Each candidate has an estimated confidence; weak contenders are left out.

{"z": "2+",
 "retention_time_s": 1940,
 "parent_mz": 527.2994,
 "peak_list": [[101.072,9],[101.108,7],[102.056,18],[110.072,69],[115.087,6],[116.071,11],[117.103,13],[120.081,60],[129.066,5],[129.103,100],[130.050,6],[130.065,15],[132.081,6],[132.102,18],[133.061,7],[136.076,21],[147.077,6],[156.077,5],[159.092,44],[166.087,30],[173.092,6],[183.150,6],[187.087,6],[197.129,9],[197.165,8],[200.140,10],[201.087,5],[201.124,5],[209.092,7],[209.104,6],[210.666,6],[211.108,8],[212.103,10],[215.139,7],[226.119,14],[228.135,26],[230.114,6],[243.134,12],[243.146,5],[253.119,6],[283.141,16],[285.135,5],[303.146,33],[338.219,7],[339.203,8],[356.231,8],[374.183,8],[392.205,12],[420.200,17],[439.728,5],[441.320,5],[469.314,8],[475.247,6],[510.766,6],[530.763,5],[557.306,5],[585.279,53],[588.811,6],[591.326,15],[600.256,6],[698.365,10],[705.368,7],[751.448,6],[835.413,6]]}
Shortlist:
* KNIIPNAHF [0.99]
Modified residues: none
Formula: C49H76N14O12
Mass error: +7.1 ppm
Share of listed intensity explained: 42%
Bond coverage: 6 of 8
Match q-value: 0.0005
Cleavage: one end was not made by the enzyme
Order taken from the database: K1-N2, P5-N6
Peak annotations: y1 166.087; y2 303.146; y3 374.183; y5 585.279; y6 698.365; b2 243.146; b3 356.231; b4 469.314; b7 751.448; y2-18 285.135; b2-17 226.119; b3-18 338.219; b3-17 339.203; a1 101.108; a4 441.320; PNA internal 283.141; PNAH internal 420.200; imm. H 110.072; imm. F 120.081

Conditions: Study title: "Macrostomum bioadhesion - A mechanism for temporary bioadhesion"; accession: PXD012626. Derived from Macrostomum lignano. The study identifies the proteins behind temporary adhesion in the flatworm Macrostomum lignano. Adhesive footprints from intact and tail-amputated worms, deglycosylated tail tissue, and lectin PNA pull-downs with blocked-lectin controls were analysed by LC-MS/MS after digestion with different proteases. The sample: strain: DV1; material: tail tissue; extract: deglycosylated. The proteins underwent Lys-N digestion. The instrument was Q Exactive, and the fragmentation method was HCD.